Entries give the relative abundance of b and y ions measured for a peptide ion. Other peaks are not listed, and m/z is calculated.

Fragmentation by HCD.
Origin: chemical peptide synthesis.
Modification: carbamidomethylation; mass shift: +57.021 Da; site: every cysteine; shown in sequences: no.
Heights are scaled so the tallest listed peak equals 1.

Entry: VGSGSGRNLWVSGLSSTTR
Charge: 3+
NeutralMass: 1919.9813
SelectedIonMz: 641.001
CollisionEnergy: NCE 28
mz: [808.4159,551.2784,721.3839,911.4637,907.4843,507.7594,1014.5115,828.4323,882.9530,839.4370,664.3624,464.2463,557.2936,157.0972,1113.5800,767.4102,810.9263,414.7198,244.1292,600.8096,629.3204,729.3784,1093.5636,175.1190,377.2143,404.7116,601.3052,715.3482,873.9421,454.2458,1257.6334,332.6848]
intensity: [1.00,0.39,0.37,0.34,0.30,0.26,0.23,0.22,0.21,0.18,0.13,0.12,0.11,0.07,0.07,0.06,0.06,0.05,0.04,0.04,0.04,0.04,0.04,0.03,0.03,0.03,0.03,0.03,0.03,0.02,0.02,0.01]
label: ["y8","y5","y7","y18++","y9","b10++","b10","b9","y17++","y16++","y6","y4","b11++","b2","b11","y14++","y15++","b9++","b3","b12++","b13++","b15++","y10","y1","y3","y8++","b7","b8","b18++","y9++","b13","y6++"]

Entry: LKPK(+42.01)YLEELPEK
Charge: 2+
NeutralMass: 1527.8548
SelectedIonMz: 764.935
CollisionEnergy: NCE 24
mz: [644.3452,1287.6831,242.1863,373.2082,708.3926,486.2922,1020.5248,1156.6613,857.4615,1043.5771,147.1128,615.3348,744.3774,1190.6304]
intensity: [1.00,0.21,0.08,0.08,0.04,0.03,0.03,0.03,0.02,0.02,0.01,0.01,0.01,0.01]
label: ["y10++","y10","b2","y3","y11++","y4","y8","b9","y7","b8","y1","y5","y6","y9"]

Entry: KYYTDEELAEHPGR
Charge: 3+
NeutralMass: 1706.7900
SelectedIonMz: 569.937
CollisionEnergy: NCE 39
mz: [329.1932,466.2521,666.3318,595.2947,175.1190,779.4158,908.4584,1152.5280,233.6297,929.3887,1253.5757,1037.5011,232.1404,333.6695,671.3035,292.1656,800.3461,390.2116,455.2289,1042.4728,519.2542,556.2766,627.2914,298.1510,576.7676]
intensity: [1.00,0.52,0.48,0.25,0.24,0.21,0.10,0.10,0.09,0.09,0.09,0.08,0.07,0.06,0.06,0.05,0.05,0.04,0.04,0.03,0.02,0.02,0.02,0.01,0.01]
label: ["y3","y4","y6","y5","y1","y7","y8","y10","y4++","b7","y11","y9","y2","y6++","b5","b2","b6","y7++","b3","b8","y9++","b4","y11++","y5++","y10++"]

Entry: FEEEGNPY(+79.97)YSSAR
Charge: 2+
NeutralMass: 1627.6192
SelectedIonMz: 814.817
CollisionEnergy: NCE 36
mz: [923.3658,277.1183,462.1866,1094.4303,175.1190,583.2834,420.2201,1037.4088,406.1609,826.3131,333.1881,246.1561,1223.4729,1352.5155,535.2035]
intensity: [1.00,0.34,0.33,0.29,0.17,0.14,0.12,0.10,0.09,0.08,0.06,0.05,0.04,0.03,0.02]
label: ["y7","b2","y7++","y9","y1","y5","y4","y8","b3","y6","y3","y2","y10","y11","b4"]

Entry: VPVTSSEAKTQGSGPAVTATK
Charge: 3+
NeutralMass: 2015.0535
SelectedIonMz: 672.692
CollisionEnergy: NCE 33
mz: [860.9392,197.1284,910.4734,888.4785,810.4154,420.2453,766.8994,1117.5848,248.1605,658.8621,958.9998,831.4570,147.1128,744.4250,296.1969,319.1976,687.4036,1016.5371,623.3435,723.3834,397.2445,749.3808,519.3137,700.3512,1000.5309,1245.6797,344.2054,771.3883,1316.7168,590.3508,665.3359,559.2960,571.3086]
intensity: [1.00,0.66,0.43,0.34,0.30,0.25,0.21,0.20,0.17,0.14,0.13,0.12,0.11,0.11,0.10,0.10,0.10,0.10,0.09,0.07,0.06,0.06,0.05,0.05,0.05,0.05,0.04,0.04,0.03,0.02,0.02,0.01,0.01]
label: ["y18++","b2","y19++","y10","y17++","y4","y16++","y12","y2","y14++","y20++","y9","y1","y8","b3","y3","y7","y11","y13++","y15++","b4","b16++","y5","b7","b10","y13","y7++","b8","y14","y6","b14++","y12++","b6"]

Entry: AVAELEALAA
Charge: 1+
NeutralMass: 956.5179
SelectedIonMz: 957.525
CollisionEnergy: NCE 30
mz: [684.3563,613.3192,371.1925,484.2766,242.1499,797.4404,171.1128]
intensity: [1.00,0.73,0.68,0.58,0.34,0.24,0.16]
label: ["b7","b6","b4","b5","b3","b8","b2"]

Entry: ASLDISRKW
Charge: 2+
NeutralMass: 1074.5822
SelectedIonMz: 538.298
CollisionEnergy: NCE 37
mz: [804.4363,689.4093,576.3253,917.5203,159.0764,387.1874,402.7218,459.2638,345.2083,502.7798,489.2932,333.1921,1004.5524,205.0972,871.4996,272.1605,743.4046]
intensity: [1.00,0.60,0.56,0.22,0.20,0.11,0.11,0.11,0.09,0.08,0.07,0.06,0.06,0.04,0.04,0.02,0.02]
label: ["y6","y5","y4","y7","b2","b4","y6++","y7++","y5++","y8++","y3","y2","y8","y1","b8","b3","b7"]

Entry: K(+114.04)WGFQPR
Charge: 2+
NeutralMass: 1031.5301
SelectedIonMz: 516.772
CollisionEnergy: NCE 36
mz: [604.3202,790.3995,272.1717,547.2987,175.1190,400.2303,429.2245]
intensity: [1.00,0.54,0.15,0.08,0.06,0.04,0.02]
label: ["y5","y6","y2","y4","y1","y3","b2"]

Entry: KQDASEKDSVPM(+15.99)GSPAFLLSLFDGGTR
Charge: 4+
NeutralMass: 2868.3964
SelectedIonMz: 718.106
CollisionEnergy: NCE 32
mz: [652.3049,896.4146,852.4210,822.8803,390.2096,505.2365,952.9565,765.3890,965.5051,1088.5219,738.8354,175.1190,544.7646,548.9227,659.2995,333.1881,372.1878,666.8087,702.3455,865.4196,1078.5891,1476.6635,383.1981,483.2562,492.8927,525.2436,597.9454,1009.4986,1053.0146,1225.6576,326.6561,444.8748,451.7143,1185.5746]
intensity: [1.00,0.87,0.74,0.54,0.47,0.37,0.37,0.32,0.23,0.13,0.11,0.06,0.06,0.04,0.04,0.03,0.03,0.03,0.03,0.03,0.03,0.03,0.02,0.02,0.02,0.02,0.02,0.02,0.02,0.02,0.01,0.01,0.01,0.01]
label: ["y6","b17++","y8","b16++","y4","y5","b18++","y7","y9","b10","b14++","y1","b10++","b16+++","b6","y3","b3","b12++","b20+++","b25+++","y10","b14","y7++","y9++","b14+++","b15+++","b17+++","b19++","b20++","y11","y6++","b12+++","b8++","b11"]

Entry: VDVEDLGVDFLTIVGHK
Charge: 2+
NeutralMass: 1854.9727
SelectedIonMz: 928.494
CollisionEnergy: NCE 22
mz: [1185.6626,1029.5728,341.1932,558.2406,671.3246,821.4460,440.2616,654.3933,728.3461,771.9117,827.4146,914.5458,942.4415,1128.6411,1298.7467,443.2137]
intensity: [1.00,0.75,0.38,0.38,0.38,0.38,0.25,0.25,0.25,0.25,0.25,0.25,0.25,0.25,0.25,0.12]
label: ["y11","y9","y3","b5","b6","y15++","y4","y6","b7","y14++","b8","y8","b9","y10","y12","b4"]

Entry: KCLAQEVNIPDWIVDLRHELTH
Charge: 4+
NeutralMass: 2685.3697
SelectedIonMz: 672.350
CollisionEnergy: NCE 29
mz: [815.9205,544.2827,943.4666,156.0768,730.3552,929.4839,709.8806,767.3940,453.2512,528.7789,1056.5507,365.6812,472.2369,829.4236,601.3126,257.1244,473.2541,616.8409,872.4625,415.2155,560.2989,402.2169,905.4952,1119.5906,301.1600,370.2085,581.9774,636.3100,792.4111,979.0181,1020.5221,510.7647]
intensity: [1.00,0.28,0.23,0.22,0.21,0.15,0.14,0.10,0.09,0.08,0.08,0.07,0.07,0.07,0.06,0.05,0.05,0.05,0.05,0.04,0.04,0.03,0.03,0.03,0.02,0.02,0.02,0.02,0.02,0.02,0.02,0.01]
label: ["y13++","y13+++","b8","y1","b6","y15++","y11++","y12++","y7++","b9++","b9","b6++","b8++","b7","b5","y2","b4","y10++","y14++","b7++","y9++","b3","y7","y9","b5++","y3","y14+++","y5","y6","y16++","y8","y8++"]